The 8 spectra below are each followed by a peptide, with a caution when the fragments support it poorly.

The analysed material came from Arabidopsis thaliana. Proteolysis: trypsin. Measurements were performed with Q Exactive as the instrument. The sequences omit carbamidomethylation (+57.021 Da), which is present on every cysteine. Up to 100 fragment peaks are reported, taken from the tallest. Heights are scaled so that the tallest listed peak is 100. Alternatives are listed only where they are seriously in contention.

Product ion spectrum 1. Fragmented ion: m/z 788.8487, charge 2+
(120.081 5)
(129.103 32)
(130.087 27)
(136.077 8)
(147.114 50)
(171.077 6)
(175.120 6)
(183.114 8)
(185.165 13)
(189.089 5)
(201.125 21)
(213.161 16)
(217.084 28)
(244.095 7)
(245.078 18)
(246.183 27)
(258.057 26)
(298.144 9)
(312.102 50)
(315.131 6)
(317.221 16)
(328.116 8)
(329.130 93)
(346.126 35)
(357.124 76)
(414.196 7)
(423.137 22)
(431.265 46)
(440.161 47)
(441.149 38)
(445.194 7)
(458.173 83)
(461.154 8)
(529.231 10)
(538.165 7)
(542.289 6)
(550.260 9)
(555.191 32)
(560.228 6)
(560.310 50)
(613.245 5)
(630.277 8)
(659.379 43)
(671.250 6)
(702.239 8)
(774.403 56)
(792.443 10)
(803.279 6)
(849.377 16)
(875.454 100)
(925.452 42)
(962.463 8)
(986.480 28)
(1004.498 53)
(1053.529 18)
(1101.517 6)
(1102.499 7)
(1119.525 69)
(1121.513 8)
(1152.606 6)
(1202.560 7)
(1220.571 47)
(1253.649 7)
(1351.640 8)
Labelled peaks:
147.114 y1
246.183 y2
317.221 y3
431.265 y4
560.310 y5
659.379 y6
774.403 y7
875.454 y8
1004.498 y9
1119.525 y10
1220.571 y11
258.057 b2
357.124 b3
458.173 b4
702.239 b6
129.103 y1-H2O
130.087 y1-NH3
542.289 y5-H2O
986.480 y9-H2O
1101.517 y10-H2O
1102.499 y10-NH3
1202.560 y11-H2O
440.161 b4-H2O
441.149 b4-NH3
555.191 b5-H2O
329.130 a3
183.114 VT-H2O internal
189.089 TD-CO internal
201.125 VT internal
217.084 TD internal
244.095 EN internal
245.078 DE internal
298.144 N[-17.0265]VT internal
315.131 ENA internal
328.116 TDE-H2O internal
346.126 TDE internal
445.194 VTDE internal
461.154 DETD internal
Match: CN[-17.0265]VTDETDVENAVK, favoured, 75%

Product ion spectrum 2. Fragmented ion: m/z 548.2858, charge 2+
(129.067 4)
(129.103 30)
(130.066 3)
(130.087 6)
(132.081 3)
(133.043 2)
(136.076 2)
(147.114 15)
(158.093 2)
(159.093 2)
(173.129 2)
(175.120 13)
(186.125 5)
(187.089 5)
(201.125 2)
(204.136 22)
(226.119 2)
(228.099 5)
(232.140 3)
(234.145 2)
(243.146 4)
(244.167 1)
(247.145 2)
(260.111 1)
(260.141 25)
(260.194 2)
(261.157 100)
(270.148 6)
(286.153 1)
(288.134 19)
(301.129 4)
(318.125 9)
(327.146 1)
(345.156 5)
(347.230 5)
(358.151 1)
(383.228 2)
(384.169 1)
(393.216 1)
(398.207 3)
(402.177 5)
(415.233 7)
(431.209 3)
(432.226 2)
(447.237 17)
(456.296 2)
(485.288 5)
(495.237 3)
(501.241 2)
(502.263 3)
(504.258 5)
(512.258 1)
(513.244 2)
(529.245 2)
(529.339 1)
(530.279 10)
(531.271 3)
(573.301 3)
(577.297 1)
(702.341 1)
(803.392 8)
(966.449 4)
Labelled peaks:
147.114 y1
204.136 y2
415.233 y4
502.263 y5
573.301 y6
702.341 y7
803.392 y8
966.449 y9
393.216 b3
129.103 y1-H2O
130.087 y1-NH3
186.125 y2-H2O
398.207 y4-NH3
136.076 imm(Y)
Match: KYTEASPNGK isolated at M+1, probable, 90%
Intensity explained: 26%
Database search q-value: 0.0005

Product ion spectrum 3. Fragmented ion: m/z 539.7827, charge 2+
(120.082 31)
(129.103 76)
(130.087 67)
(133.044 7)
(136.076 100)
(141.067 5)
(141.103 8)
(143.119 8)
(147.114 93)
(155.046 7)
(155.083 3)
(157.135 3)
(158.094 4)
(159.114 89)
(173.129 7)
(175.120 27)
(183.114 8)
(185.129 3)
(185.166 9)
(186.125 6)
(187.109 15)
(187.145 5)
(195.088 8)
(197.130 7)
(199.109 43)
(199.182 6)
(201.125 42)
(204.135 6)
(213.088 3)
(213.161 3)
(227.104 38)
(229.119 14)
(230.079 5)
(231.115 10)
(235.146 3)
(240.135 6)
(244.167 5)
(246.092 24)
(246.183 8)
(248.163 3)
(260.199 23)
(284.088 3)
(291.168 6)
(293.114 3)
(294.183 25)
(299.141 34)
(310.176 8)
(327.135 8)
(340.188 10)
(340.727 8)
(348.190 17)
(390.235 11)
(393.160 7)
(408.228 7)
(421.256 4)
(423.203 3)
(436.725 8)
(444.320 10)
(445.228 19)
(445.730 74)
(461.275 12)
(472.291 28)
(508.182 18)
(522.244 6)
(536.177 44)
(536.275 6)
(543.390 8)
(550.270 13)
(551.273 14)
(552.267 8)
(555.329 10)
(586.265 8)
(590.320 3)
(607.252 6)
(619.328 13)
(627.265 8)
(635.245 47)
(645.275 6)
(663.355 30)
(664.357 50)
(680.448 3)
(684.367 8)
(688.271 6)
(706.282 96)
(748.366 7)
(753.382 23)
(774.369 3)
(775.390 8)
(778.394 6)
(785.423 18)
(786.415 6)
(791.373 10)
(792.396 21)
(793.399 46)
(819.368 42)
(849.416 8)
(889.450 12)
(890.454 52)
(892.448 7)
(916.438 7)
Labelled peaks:
147.114 y1
260.199 y2
444.320 y4
543.390 y5
680.448 y6
340.727 y6²⁺
155.046 b2
284.088 b3
536.177 b5
635.245 b6
706.282 b7
819.368 b8
129.103 y1-H2O
130.087 y1-NH3
688.271 b7-H2O
508.182 a5
607.252 a6
791.373 a8
421.256 HVAI internal
423.203 DHVA internal
Match: GN[-17.0265]EDHVAIIK, favoured, 70%

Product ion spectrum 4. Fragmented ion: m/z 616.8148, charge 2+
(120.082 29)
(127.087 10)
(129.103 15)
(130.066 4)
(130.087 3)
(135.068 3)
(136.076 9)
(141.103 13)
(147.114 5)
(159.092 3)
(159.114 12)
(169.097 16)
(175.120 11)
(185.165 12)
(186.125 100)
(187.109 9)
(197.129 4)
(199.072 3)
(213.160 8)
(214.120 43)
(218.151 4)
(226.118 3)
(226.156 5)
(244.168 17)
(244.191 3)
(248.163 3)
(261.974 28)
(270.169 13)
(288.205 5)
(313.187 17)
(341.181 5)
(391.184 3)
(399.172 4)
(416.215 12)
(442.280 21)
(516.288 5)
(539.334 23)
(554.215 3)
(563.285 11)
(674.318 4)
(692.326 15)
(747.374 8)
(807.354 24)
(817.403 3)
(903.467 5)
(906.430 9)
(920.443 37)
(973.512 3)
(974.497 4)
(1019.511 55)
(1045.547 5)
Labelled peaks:
147.114 y1
244.168 y2
416.215 y4
563.285 y5
692.326 y6
807.354 y7
920.443 y8
1019.511 y9
214.120 b2
313.187 b3
817.403 b7
129.103 y1-H2O
130.087 y1-NH3
226.156 y2-H2O
341.181 y3-H2O
674.318 y6-H2O
186.125 a2
185.165 VL-CO internal
213.160 VL internal
120.082 imm(F)
Match: NVVLDEFGS[+27.9949]PK, probable, 90%
Intensity explained: 63%
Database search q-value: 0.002

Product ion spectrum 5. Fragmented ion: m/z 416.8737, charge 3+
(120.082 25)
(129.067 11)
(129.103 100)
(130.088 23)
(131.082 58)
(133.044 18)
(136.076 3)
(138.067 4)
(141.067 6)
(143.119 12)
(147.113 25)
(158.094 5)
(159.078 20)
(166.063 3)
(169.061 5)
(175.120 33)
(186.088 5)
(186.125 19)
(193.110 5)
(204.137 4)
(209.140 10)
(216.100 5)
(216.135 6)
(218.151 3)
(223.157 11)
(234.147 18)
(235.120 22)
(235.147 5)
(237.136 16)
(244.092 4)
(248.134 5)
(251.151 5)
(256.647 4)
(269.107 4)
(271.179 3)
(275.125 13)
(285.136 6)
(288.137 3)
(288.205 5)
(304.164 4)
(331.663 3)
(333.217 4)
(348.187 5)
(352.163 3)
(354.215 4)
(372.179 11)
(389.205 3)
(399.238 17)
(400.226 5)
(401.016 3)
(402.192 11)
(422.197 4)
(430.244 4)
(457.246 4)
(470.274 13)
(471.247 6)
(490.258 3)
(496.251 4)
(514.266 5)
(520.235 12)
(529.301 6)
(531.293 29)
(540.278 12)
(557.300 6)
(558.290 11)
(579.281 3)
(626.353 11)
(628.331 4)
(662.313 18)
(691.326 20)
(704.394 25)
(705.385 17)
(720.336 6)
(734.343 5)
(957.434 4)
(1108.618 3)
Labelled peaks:
175.120 y1
288.205 y2
531.293 y4
691.326 y5
186.125 b2
400.226 b4
457.246 b5
558.290 b6
158.094 y1-NH3
271.179 y2-NH3
399.238 y3-NH3
514.266 y4-NH3
540.278 b6-H2O
133.044 imm(C(cam))
Match: KGVDGTCDQIR, secure, 99%
Intensity explained: 22%
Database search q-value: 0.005

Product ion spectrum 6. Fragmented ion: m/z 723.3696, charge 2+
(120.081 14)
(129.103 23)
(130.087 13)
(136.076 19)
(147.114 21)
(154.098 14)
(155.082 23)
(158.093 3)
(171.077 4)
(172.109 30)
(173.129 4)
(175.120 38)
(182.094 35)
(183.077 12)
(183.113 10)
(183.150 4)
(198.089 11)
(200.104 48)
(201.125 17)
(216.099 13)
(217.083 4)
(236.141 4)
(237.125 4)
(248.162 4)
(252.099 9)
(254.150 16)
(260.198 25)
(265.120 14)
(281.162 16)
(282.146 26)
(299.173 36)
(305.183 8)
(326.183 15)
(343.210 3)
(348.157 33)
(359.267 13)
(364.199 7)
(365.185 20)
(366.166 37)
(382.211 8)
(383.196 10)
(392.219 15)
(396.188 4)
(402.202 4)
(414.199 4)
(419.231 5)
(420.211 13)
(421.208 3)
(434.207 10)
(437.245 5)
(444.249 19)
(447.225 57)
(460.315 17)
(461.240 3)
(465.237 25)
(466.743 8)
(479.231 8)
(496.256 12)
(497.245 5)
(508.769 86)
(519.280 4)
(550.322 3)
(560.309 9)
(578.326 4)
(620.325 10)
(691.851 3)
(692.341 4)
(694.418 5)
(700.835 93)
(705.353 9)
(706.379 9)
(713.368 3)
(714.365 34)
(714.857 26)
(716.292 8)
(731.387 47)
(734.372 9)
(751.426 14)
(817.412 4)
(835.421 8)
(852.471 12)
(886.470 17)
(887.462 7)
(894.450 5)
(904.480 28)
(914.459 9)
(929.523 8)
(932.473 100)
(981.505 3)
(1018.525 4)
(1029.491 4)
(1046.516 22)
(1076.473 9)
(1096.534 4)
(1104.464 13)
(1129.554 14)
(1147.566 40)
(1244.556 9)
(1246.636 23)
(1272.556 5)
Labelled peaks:
147.114 y1
248.162 y2
305.183 y3
420.211 y4
519.280 y5
620.325 y6
734.372 y7
835.421 y8
932.473 y9
466.743 y9²⁺
1046.516 y10
1147.566 y11
1246.636 y12
200.104 b2
299.173 b3
129.103 y1-H2O
130.087 y1-NH3
402.202 y4-H2O
817.412 y8-H2O
914.459 y9-H2O
1029.491 y10-NH3
1129.554 y11-H2O
182.094 b2-H2O
183.077 b2-NH3
281.162 b3-H2O
282.146 b3-NH3
382.211 b4-H2O
383.196 b4-NH3
496.256 b5-H2O
172.109 a2
714.365 precursor-H2O²⁺
714.857 precursor-NH3²⁺
414.199 TNPT internal
Match: QAVTNPTNTVS[+27.9949]GTK, probable, 90%
Intensity explained: 39%
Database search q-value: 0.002

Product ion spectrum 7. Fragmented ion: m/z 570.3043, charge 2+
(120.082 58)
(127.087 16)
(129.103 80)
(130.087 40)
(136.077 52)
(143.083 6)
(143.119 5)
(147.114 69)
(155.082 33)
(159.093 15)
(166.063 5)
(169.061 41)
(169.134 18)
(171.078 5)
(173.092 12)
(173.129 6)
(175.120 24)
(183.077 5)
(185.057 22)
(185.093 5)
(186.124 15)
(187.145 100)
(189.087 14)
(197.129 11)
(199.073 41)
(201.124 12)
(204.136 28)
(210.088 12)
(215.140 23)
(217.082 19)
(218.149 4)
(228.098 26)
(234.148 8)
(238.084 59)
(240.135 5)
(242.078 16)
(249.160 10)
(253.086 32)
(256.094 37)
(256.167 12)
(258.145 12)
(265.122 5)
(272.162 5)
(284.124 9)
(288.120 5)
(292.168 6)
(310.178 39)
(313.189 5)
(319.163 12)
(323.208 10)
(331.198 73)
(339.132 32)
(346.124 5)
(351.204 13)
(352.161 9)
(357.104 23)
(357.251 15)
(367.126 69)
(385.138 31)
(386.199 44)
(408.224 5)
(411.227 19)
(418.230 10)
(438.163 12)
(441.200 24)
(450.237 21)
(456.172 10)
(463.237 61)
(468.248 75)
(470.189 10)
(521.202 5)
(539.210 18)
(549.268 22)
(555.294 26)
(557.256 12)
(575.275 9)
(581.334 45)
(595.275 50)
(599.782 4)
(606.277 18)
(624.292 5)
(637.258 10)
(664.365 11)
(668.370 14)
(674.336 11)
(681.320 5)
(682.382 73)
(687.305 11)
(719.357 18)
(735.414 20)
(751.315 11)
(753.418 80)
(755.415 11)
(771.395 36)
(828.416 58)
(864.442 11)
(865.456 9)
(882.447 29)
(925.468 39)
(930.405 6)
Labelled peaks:
147.114 y1
234.148 y2
331.198 y3
575.275 y5
674.336 y6
771.395 y7
386.199 y7²⁺
828.416 y8
925.468 y9
463.237 y9²⁺
215.140 b2
129.103 y1-H2O
130.087 y1-NH3
313.189 y3-H2O
557.256 y5-H2O
197.129 b2-H2O
351.204 b4-H2O
187.145 a2
441.200 PVT[+27.9949]D internal
595.275 PGPVT[+27.9949]D internal
Match: TLPGPVT[+27.9949]DPSK, probable, 85%
Intensity explained: 33%
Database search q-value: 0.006

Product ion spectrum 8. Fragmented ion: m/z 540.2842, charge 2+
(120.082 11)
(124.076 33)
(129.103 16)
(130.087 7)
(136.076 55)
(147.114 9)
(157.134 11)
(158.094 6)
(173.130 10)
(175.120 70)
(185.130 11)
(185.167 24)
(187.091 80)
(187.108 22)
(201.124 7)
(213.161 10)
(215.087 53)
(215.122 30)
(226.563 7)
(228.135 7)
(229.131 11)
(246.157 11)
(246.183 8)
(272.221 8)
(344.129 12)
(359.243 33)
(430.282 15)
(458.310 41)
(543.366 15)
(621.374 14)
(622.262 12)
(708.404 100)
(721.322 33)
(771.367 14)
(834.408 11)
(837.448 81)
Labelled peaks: none
Match: no peptide assigned